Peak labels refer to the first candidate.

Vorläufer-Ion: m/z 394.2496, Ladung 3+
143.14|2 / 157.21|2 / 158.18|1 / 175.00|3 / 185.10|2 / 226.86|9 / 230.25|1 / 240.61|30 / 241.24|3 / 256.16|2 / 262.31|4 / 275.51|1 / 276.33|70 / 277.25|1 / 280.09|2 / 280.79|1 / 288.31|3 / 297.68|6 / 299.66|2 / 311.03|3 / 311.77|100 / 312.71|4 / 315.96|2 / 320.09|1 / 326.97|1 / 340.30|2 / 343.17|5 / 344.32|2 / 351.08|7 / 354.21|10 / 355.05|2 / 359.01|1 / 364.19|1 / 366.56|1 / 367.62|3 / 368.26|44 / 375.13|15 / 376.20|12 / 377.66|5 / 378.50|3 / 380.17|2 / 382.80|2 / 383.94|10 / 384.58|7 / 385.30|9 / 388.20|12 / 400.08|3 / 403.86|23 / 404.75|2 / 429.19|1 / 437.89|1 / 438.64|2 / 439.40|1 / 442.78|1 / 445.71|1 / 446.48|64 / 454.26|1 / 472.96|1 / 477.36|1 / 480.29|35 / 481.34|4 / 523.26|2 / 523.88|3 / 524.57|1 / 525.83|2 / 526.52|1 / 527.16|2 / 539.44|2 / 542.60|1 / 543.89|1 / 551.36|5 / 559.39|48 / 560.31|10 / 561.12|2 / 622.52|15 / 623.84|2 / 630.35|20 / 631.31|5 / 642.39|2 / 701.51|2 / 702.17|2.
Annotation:
- y1, 175.00
- b2^2+, 240.61
- b3^2+, 276.33
- y2, 288.31
- b4^2+, 311.77
- b1, 343.17
- b5^2+, 368.26
- y3, 375.13
- prec-18^3+, 388.20
- b6^2+, 403.86
- y4, 446.48
- b2, 480.29
- b2 isotope, 481.34
- a3, 523.26
- b3, 551.36
- y5, 559.39
- y5 isotope, 560.31
- b4, 622.52
- y6, 630.35
- y6 isotope, 631.31
- y7, 701.51
Proposed peptide: (tmt)-IHAALASLR, 99%
PTMs: a TMT 6/10/11-plex tag on the N-terminus | Calculated monoisotopic mass: 1179.7291 Da | Share of listed intensity explained: 75% | Bonds covered: 8 of 8 | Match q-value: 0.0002 | Protein match: Tetratricopeptide repeat protein 39C (TTC39C, Q8N584) | Location: 570-578 | Species: Homo sapiens | Measured neutral mass: 1179.727 Da

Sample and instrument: Taxon: Homo sapiens. Sample details: material: cell line lysate. The protease here was trypsin. Setup: Orbitrap Fusion, CID. Fragments were measured at unit resolution, so match them within 0.5 m/z.